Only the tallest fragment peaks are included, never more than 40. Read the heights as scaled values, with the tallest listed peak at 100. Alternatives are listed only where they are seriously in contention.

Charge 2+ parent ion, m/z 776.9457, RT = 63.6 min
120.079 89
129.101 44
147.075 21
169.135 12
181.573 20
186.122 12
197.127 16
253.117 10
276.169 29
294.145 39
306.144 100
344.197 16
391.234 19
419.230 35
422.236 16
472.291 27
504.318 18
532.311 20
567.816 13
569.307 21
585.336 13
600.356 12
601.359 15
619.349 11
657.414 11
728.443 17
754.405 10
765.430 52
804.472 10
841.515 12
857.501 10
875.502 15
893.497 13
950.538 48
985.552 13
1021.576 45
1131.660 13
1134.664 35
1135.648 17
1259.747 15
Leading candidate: TGFLLAGKPVFKFQ [0.99]
Modifications: none
Precursor mass error: -2.9 ppm
Intensity explained: 72%
Cleavages seen: 9 of 13
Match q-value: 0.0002
Organism: Homo sapiens
Residues the ladder does not order: T1-F3, G7-K8, P9-V10
What each peak is: 306.144 -> b_3, 120.079 -> F immonium, 765.430 -> y_6, 950.538 -> y_8, 1021.576 -> y_9, 294.145 -> y_2, 419.230 -> b_4, 1134.664 -> y_10, 276.169 -> int. FK, 472.291 -> int. KPVF, 147.075 -> y_1, 569.307 -> y_4, 532.311 -> b_5, 391.234 -> a_4, 504.318 -> a_5, 197.127 -> int. PV, 344.197 -> int. PVF, 422.236 -> y_3, 1259.747 -> b_12, 1131.660 -> b_11, 585.336 -> b_6-H2O, 186.122 -> int. GK

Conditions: The sample was taken from Homo sapiens. Conditions of this sample: material: tear fluid; extract: endogenous peptides (10 kDa filtrate). Note that the peptides were measured with no protease digestion. Mass spectrometer: Orbitrap Eclipse. Fragmentation method: HCD.